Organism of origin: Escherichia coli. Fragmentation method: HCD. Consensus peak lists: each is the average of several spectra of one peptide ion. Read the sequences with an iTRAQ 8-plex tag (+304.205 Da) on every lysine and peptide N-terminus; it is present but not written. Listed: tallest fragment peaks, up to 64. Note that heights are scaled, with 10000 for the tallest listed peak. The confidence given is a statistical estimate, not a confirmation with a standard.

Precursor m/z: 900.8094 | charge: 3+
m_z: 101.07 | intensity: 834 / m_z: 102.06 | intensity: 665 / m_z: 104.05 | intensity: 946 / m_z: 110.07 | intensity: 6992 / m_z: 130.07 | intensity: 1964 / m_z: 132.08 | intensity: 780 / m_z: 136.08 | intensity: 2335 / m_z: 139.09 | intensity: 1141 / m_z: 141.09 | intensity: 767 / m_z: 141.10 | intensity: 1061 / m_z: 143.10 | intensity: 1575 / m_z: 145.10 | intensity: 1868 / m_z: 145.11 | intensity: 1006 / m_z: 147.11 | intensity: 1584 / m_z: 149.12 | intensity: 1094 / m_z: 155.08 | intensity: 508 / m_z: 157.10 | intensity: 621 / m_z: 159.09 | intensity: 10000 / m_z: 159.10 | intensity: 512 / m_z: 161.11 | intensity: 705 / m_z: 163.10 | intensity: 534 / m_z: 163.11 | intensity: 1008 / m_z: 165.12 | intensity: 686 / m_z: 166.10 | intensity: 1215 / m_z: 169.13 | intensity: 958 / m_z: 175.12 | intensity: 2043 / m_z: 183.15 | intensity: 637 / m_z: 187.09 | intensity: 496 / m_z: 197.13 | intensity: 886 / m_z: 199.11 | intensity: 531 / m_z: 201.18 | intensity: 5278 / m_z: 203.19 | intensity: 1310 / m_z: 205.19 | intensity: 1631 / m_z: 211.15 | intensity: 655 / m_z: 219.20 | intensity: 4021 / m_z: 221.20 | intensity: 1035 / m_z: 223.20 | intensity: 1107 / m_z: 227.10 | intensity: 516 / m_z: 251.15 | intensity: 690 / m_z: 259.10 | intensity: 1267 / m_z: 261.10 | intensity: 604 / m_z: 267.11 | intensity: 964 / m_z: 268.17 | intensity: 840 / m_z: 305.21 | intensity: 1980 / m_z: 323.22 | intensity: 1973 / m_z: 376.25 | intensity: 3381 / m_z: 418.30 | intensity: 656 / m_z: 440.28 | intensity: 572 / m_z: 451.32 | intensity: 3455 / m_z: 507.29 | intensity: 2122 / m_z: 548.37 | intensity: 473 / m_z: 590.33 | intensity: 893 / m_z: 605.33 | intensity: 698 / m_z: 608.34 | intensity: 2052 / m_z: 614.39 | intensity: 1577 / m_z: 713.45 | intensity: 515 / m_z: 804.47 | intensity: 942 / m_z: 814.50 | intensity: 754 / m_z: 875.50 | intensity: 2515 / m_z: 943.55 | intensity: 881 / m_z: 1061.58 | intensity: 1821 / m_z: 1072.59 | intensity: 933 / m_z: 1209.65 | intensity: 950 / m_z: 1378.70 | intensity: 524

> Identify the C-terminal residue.
Lysine [K].

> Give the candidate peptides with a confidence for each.
AMTPVAWWMLHEETVYK [almost certain]

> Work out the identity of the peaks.
y1+ 451.32
y2+ 614.39
y3+ 713.45
y4+ 814.50
y5+ 943.55
y6+ 1072.59
y7+ 1209.65
y7++ 605.33
b1+ 376.25
b2+ 507.29
b3+ 608.34
b5+ 804.47
b6+ 875.50
b7+ 1061.58
b9+ 1378.70
b3-H2O+ 590.33
internal-PV-CO 169.13
internal-PV 197.13
internal-TP 199.11
internal-LH 251.15
internal-EE 259.10
internal-HE 267.11
internal-PVA 268.17
E immonium 102.06
M immonium 104.05
H immonium 110.07
Y immonium 136.08
W immonium 159.09
cleaved tag 305.21